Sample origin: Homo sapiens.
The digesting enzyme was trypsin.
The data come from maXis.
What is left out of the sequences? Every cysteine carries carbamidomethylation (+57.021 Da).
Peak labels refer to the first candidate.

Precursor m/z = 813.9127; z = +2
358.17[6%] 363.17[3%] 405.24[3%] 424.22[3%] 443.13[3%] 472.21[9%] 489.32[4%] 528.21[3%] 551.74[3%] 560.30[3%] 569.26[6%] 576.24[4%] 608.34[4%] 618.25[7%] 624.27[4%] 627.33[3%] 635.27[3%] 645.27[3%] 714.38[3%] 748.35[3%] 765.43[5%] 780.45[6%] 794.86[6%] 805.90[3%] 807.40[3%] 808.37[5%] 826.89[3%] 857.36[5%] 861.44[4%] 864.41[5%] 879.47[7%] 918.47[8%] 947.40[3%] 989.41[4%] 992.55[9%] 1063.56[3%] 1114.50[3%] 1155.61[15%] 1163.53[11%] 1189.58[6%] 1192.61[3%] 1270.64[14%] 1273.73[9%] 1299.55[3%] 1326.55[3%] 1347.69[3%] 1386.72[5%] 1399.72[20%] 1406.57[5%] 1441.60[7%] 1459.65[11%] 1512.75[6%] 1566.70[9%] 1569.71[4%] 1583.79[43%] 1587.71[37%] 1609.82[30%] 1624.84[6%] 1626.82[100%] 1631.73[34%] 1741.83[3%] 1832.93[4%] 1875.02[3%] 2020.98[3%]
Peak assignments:
  489.32 y4
  765.43 y6
  879.47 y7
  992.55 y8
  1155.61 y9
  1270.64 y10
  1512.75 y12
  472.21 b4
  635.27 b5
  748.35 b6
  861.44 y7-H2O
  1626.82 parent
Likeliest peptide: [Carbamyl]-AIEDYINEFSVRK
Confidence in the match: outside chance